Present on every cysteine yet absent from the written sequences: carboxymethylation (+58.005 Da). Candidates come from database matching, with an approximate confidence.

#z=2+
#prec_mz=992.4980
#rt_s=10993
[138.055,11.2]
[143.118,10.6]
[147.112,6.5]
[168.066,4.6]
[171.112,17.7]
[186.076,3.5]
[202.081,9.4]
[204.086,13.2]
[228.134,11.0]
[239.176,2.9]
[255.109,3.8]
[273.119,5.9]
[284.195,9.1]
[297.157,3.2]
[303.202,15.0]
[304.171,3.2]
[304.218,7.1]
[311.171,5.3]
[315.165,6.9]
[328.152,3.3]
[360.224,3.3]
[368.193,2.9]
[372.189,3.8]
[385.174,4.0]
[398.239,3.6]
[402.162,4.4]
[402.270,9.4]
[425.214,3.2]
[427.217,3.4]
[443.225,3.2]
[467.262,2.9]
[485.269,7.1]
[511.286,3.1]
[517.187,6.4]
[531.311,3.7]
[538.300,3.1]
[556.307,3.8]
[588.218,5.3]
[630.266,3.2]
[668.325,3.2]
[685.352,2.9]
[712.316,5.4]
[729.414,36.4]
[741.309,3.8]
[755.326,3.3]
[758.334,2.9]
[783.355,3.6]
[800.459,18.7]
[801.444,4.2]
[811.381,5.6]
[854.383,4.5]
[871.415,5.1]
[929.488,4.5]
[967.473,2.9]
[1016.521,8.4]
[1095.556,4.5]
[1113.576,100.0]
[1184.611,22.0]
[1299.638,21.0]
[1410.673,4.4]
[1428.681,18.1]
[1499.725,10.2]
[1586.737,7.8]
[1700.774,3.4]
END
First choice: AVINSAEDAPSEAPTEVGVK
Posterior probability: 0.99
Other possibilities: none found
Calculated mass: 1982.9797 Da | Precursor error: +0.9 ppm | Protein match: Contactin-1 (CNTN1, U3BT82) | Position in protein: 799-818 | Taxon: Callithrix jacchus | Observed mass: 1982.981 Da | Peptide ends: one end was not made by the enzyme | Stretches of unproven order: A1-V2, E12-A13, P14-T15, G18-V19
Fragment annotation:
mz,ion
1113.576,y11
729.414,y7
1184.611,y12
1299.638,y13
1428.681,y14
171.112,b2
303.202,y3
228.134,internal-IN
143.118,a2
1499.725,y15
402.270,y4
202.081,internal-NS
284.195,b3
1016.521,y10
1586.737,y16
485.269,b5
315.165,internal-INS
147.112,y1
273.119,internal-NSA
871.415,b9
929.488,y9
854.383,b9-NH3
1095.556,y11-H2O
1410.673,y14-H2O
402.162,internal-NSAE
385.174,internal-APSE
556.307,b6
255.109,internal-NSA-H2O
531.311,y5
398.239,b4
783.355,b8-NH3
1700.774,y17
427.217,internal-PTEV
668.325,b7-NH3
297.157,internal-INS-H2O
538.300,b6-H2O
467.262,b5-H2O
685.352,b7

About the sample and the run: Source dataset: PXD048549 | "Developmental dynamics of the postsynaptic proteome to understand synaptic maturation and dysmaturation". Species listed for the study: Callithrix jacchus and Mus musculus. Recorded for this sample: health: normal; time: adult; extract: postsynaptic density fraction. The protein sample was treated with trypsin for digestion. The mass spectrometer used was Q Exactive HF-X, with HCD as the fragmentation method.